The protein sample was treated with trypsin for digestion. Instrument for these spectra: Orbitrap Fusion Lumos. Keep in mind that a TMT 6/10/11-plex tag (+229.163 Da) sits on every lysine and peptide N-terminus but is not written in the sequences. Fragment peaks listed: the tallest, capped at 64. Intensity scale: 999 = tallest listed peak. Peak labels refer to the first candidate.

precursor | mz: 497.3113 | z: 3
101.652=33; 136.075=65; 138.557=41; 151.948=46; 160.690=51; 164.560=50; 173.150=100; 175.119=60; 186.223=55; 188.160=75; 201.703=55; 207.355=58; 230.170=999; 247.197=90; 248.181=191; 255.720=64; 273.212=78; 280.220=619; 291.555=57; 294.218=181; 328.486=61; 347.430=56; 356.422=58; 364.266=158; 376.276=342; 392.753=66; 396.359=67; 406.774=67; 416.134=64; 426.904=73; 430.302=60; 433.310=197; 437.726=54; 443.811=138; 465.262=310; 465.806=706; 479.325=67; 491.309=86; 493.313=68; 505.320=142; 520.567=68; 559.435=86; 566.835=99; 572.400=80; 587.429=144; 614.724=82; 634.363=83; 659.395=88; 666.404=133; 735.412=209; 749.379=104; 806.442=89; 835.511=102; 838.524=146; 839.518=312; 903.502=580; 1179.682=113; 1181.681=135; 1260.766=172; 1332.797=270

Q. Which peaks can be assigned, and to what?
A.
m/z 230.17: whole tag
m/z 294.22: b(1)++
m/z 376.28: y(1)
m/z 491.31: prec-H2O+++
m/z 493.31: b(5)++
m/z 505.32: y(2)
m/z 559.44: a(1)
m/z 587.43: b(1)
m/z 634.36: y(3)
m/z 735.41: y(4)
m/z 806.44: y(5)
m/z 903.50: y(6)

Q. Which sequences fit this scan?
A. KPATEEK
Chance of being right: 99%

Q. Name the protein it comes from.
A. MOB kinase activator 2 (MOB2, A0A8I3RWY1), residues 63 to 69.

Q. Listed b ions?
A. b1 and b5.

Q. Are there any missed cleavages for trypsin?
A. No, none.